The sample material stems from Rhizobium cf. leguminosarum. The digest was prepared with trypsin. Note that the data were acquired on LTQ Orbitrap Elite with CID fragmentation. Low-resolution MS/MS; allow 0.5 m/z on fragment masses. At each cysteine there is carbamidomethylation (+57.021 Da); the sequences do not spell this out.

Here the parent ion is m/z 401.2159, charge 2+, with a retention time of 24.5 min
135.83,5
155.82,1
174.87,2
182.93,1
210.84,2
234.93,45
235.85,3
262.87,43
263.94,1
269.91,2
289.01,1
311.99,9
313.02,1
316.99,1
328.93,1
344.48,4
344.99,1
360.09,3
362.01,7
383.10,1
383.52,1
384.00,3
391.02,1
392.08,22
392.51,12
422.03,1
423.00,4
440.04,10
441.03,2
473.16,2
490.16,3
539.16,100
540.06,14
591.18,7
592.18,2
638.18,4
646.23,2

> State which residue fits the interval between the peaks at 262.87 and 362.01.
The gap is 99.14, which matches valine (V), residue mass 99.07.

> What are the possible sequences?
{"YVVQGVH": 0.98}

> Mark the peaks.
mz,ion
234.93,a2
262.87,b2
311.99,y3
362.01,b3
392.08,prec-H2O²⁺
423.00,y4-NH3
440.04,y4
441.03,y4 iso1
473.16,b4-NH3
490.16,b4
539.16,y5
540.06,y5 iso1
638.18,y6
646.23,b6

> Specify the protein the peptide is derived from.
CobW/HypB/UreG, nucleotide-binding domain family protein (DLJ82_2366, A0A2Z4YH96, Rhizobium leguminosarum), residues 320 to 326 (shared; other genes: 19).

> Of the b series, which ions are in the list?
b2, b3, b4 and b6.